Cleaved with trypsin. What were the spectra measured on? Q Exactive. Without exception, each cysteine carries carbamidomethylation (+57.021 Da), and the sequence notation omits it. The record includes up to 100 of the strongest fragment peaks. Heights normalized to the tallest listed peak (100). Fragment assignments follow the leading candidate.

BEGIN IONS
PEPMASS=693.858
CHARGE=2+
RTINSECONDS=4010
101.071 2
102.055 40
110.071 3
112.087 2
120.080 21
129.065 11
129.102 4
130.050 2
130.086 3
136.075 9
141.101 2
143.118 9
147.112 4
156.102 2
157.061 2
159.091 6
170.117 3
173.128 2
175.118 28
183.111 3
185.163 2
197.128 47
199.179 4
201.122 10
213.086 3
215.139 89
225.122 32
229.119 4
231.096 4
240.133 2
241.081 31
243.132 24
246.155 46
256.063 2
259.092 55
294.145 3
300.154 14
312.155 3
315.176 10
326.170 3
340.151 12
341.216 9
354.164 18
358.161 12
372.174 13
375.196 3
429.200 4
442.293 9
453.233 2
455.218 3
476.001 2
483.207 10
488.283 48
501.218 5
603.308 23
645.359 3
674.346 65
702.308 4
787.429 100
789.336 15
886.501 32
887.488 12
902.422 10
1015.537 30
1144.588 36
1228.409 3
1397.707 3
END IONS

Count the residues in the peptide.
Number of residues: 12.

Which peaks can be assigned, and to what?
a_1 (102.055); Imm-R-NH3 (112.087); y_1 (175.118); int. EV-CO (201.122); a_2 (215.139); b_2-H2O (225.122); int. EV (229.119); int. EE-CO (231.096); int. EE-H2O (241.081); b_2 (243.132); y_2 (246.155); int. EE (259.092); int. IAD (300.154); int. EEV-H2O (340.151); b_3-H2O (354.164); int. EEV (358.161); b_3 (372.174); y_3 (375.196); b_4-H2O (483.207); y_4 (488.283); b_4 (501.218); y_5 (603.308); y_6 (674.346); y_7 (787.429); y_8 (886.501); y_9 (1015.537); y_10 (1144.588)

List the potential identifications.
EIEEVIADLEAR
Chance of being right: 99%

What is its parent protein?
FliA/WhiG family RNA polymerase sigma factor (HMPREF9195_00323, A0AA87NTE3, Treponema medium), residues 113 to 124.

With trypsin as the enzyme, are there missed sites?
No missed sites.